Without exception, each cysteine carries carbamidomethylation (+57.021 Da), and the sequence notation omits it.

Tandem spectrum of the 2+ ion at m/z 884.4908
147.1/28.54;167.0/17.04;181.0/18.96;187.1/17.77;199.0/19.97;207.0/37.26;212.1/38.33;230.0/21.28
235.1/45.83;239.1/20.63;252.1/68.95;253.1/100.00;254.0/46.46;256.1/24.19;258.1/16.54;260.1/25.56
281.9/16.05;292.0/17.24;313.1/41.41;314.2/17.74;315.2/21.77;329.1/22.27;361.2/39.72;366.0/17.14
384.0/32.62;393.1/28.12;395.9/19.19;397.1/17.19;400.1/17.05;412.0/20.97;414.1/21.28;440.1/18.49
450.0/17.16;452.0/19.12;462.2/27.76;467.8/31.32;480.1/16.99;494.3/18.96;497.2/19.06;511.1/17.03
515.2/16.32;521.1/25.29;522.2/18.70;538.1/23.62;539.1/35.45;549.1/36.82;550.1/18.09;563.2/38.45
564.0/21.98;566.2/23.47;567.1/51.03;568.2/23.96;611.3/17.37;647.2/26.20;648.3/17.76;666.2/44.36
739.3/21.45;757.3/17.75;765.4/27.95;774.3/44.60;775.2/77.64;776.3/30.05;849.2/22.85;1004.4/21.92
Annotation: 147.1 = y1; 260.1 = y2; 361.2 = y3; 462.2 = y4; 563.2 = y5; 774.3 = y7; 253.1 = b2; 567.1 = b6; 666.2 = b7; 765.4 = b8; 757.3 = y7-NH3; 235.1 = b2-H2O; 292.0 = b3-H2O; 393.1 = b4-H2O; 450.0 = b5-H2O; 549.1 = b6-H2O; 281.9 = a3; 440.1 = a5; 539.1 = a6; 568.2 = b6 M+1
Top candidate: HN(deam)GTGVVVTKPNTTTLK, probability 0.95
Elemental formula: C76H130N22O26
Monoisotopic mass: 1766.9527 Da
Precursor mass error: +8.1 ppm
Protein match: Uncharacterized protein ORF70 (ORF70, F1D192)
Location: 197-213

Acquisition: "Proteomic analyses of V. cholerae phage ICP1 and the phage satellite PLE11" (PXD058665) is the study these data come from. Organisms in this study: Vibrio cholerae O1 biovar El Tor str. N16961 and Vibrio phage ICP1_2006_E. Experimental condition: strain: ICP1_2006_Dha_E deltaCRISPR deltacas2-3; material: purified ICP1 virions; genotype: PLE-negative host; treatment: infection with ICP1_2006_Dha_E deltaCRISPR deltacas2-3 at MOI 2.5. Digestion: trypsin. Fragmentation by HCD; spectra measured on Orbitrap Fusion Lumos. Fragment m/z values are accurate only to about 0.5.